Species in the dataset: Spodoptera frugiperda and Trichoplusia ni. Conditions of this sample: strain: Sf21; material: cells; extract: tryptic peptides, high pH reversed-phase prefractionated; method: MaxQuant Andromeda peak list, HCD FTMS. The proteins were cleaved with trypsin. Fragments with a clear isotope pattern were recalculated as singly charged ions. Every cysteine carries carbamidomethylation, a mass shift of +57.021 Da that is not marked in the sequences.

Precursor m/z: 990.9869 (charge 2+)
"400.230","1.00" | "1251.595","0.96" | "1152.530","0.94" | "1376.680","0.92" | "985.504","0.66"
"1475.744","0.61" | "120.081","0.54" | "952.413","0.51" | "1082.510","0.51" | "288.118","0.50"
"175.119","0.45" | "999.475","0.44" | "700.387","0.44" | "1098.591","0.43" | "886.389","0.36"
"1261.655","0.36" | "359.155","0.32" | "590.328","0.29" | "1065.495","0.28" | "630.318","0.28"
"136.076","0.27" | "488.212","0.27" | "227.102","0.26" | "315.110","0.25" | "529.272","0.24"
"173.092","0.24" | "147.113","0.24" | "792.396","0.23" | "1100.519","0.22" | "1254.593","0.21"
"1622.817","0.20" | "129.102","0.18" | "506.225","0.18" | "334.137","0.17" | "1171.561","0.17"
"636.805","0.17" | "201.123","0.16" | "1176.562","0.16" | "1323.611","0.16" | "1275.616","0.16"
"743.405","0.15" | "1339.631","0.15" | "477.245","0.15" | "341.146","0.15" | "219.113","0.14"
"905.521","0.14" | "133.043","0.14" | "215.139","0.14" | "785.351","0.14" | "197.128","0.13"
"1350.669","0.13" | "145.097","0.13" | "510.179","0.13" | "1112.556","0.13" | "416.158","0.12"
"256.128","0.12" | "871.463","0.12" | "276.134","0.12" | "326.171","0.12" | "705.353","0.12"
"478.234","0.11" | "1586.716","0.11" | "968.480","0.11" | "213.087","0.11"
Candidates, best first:
* TADAFVDYINQLTEPQR	near certain, 99%
Calculated monoisotopic mass: 1979.9589 Da | Mass error: +0.2 ppm | Observed mass: 1979.959 Da | Residues the ladder does not order: T1-A2, P15-Q16
Assigned peaks: 175.119: y1; 400.230: y3; 529.272: y4; 630.318: y5; 743.405: y6; 871.463: y7; 985.504: y8; 1098.591: y9; 1261.655: y10; 1376.680: y11; 1475.744: y12; 1622.817: y13; 173.092: b2; 288.118: b3; 359.155: b4; 506.225: b5; 968.480: y8-NH3; 341.146: b4-H2O; 488.212: b5-H2O; 145.097: a2; 197.128: LT-H2O internal; 215.139: LT internal; 219.113: AF internal; 227.102: EP internal; 334.137: DAF internal; 120.081: imm. F; 136.076: imm. Y